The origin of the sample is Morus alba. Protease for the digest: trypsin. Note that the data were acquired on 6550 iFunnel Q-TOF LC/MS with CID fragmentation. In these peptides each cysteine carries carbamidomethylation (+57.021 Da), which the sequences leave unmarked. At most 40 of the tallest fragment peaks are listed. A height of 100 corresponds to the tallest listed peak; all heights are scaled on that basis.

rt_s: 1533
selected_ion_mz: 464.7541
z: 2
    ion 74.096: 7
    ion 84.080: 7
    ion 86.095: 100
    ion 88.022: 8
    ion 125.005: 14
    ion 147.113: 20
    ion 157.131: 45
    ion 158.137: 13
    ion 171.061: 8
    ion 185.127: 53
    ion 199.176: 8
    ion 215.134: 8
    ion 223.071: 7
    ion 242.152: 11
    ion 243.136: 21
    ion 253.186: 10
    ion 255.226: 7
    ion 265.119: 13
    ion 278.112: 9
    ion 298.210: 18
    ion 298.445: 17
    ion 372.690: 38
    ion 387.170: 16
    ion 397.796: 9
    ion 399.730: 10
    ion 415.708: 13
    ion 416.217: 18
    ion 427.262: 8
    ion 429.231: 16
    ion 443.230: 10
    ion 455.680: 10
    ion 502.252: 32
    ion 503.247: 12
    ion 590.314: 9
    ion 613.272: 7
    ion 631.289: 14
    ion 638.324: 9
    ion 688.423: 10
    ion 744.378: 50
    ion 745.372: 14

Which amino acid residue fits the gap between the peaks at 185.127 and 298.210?
The residue matching the gap of 113.083 is leucine or isoleucine (L/I), residue mass 113.084.

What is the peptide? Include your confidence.
ALIEPEEK
Est. probability: 0.95
Other contenders: nothing close

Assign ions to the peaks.
ion	m/z
y1	147.113
y4	502.252
y5	631.289
y6	744.378
y6(2+)	372.690
y7(2+)	429.231
b2	185.127
b3	298.210
y5-H2O	613.272
a2	157.131
imm K-NH3	84.080
imm L/I	86.095

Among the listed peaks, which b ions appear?
b2 and b3.